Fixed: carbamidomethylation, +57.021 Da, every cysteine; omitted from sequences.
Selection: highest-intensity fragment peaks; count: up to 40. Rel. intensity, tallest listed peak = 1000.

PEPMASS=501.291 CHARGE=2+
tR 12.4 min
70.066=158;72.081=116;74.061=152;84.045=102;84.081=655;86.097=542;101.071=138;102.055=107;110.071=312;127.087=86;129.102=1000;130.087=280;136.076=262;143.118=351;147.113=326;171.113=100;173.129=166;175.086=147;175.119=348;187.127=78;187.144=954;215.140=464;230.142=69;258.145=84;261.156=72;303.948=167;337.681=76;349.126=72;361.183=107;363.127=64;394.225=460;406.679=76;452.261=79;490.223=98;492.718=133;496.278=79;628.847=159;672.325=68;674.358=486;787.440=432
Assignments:
ion	m/z
y1	175.119
y3	361.183
y6	674.358
y6^2+	337.681
y7	787.440
y7^2+	394.225
b2	215.140
b5-17	496.278
a1	74.061
a2	187.144
int. IG-28	143.118
int. IG	171.113
imm. E-18	84.045
imm. K-17	84.081
imm. L/I	86.097
imm. Q	101.071
imm. E	102.055
Matches:
1) TIIGQKGER (secure, 98%)
Elemental formula: C42H76N14O14; Calculated monoisotopic mass: 1000.5665 Da; Backbone bonds with an ion: 4 of 8; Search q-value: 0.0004; From protein: Vigilin (Hdlbp, Q8VDJ3); Position in protein: 521-529; Species: Mus musculus; Neutral mass: 1000.567 Da; Residues whose order the peaks leave open: T1-I2, G4-K6, G7-E8

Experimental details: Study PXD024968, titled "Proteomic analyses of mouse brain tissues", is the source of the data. The sample derives from Mus musculus. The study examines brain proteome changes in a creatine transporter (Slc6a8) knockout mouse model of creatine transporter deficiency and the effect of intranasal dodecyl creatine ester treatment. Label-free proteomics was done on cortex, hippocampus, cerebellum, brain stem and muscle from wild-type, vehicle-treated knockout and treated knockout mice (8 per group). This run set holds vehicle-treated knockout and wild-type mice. For digestion, trypsin was used. Note that the data were acquired on Q Exactive HF with HCD fragmentation.